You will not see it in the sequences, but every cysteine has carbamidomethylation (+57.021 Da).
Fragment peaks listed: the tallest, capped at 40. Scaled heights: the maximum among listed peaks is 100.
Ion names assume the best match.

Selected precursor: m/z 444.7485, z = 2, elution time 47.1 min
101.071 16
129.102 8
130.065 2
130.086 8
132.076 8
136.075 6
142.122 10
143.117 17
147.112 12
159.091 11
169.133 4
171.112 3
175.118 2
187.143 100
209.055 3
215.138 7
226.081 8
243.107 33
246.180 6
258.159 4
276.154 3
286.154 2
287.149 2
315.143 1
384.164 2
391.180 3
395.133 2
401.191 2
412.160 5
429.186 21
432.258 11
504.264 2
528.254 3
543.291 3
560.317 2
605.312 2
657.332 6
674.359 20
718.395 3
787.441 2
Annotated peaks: 147.112 (y1), 246.180 (y2), 432.258 (y3), 560.317 (y4), 674.359 (y5), 787.441 (y6), 215.138 (b2), 129.102 (y1-H2O), 130.086 (y1-NH3), 543.291 (y4-NH3), 657.332 (y5-NH3), 187.143 (a2), 243.107 (int NQ), 258.159 (int WV-CO), 286.154 (int WV), 287.149 (int QW-CO), 315.143 (int QW), 429.186 (int NQW), 528.254 (int NQWV), 101.071 (immonium Q), 159.091 (immonium W)
Sequence: TINQWVK (confidence 99%)
Modifications: none; Explained intensity: 76%; Backbone bonds with an ion: 6 of 6; Protein's organism: Homo sapiens; Precursor neutral mass: 887.482 Da; Stretches of unproven order: none

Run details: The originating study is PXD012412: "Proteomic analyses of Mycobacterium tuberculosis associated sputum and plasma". The study covers Mycobacterium tuberculosis and Homo sapiens. Recorded for this sample: extract: FASP tryptic digest. Digested with trypsin. Fragmentation was carried out by HCD, with Q Exactive as the instrument.